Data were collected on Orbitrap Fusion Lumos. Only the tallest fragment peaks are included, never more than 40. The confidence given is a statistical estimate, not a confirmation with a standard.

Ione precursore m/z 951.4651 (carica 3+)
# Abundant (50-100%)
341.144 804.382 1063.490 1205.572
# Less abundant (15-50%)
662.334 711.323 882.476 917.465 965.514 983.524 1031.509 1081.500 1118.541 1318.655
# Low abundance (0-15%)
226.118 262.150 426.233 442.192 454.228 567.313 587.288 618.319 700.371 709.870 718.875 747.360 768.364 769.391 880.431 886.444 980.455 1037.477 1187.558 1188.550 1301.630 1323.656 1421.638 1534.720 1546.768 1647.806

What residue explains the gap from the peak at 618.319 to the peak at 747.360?
The gap amounts to 129.041; the matching residue is glutamate (E) at residue mass 129.043.

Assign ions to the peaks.
y2 = 262.150 | y5 = 618.319 | y6 = 747.360 | y7 = 804.382 | y8 = 917.465 | y9 = 1031.509 | y10 = 1118.541 | y11 = 1205.572 | y12 = 1318.655 | y14 = 1546.768 | y16²⁺ = 886.444 | b5 = 587.288 | b6 = 700.371 | b8 = 980.455 | b9 = 1081.500 | b12 = 1421.638 | b12²⁺ = 711.323 | b13 = 1534.720 | b14 = 1647.806 | y11-H2O = 1187.558 | y11-NH3 = 1188.550 | y12-NH3 = 1301.630 | b7-H3PO4 = 769.391 | b8-H3PO4 = 882.476 | b9-H3PO4 = 983.524 | b9-H2O = 1063.490 | b12-H3PO4 = 1323.656 | b12-H3PO4²⁺ = 662.334 | b13-H3PO4²⁺ = 718.875 | internal-PQ = 226.118 | internal-PQD = 341.144 | internal-TPQD = 442.192 | internal-PQDI = 454.228 | internal-PQDII = 567.313

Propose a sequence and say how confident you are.
* TNTNRLS[+79.9663]ITPQDIISSNIGENELSR [high, 95%]

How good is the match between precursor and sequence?
m/z calculated: 951.4644. Resulting error: +0.8 ppm.

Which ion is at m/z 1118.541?
What appears at m/z 1118.541 is y10, namely the last 10 residues (SNIGENELSR), charge 1+.

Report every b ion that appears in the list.
b5, b6, b8, b9, b12, b13 and b14.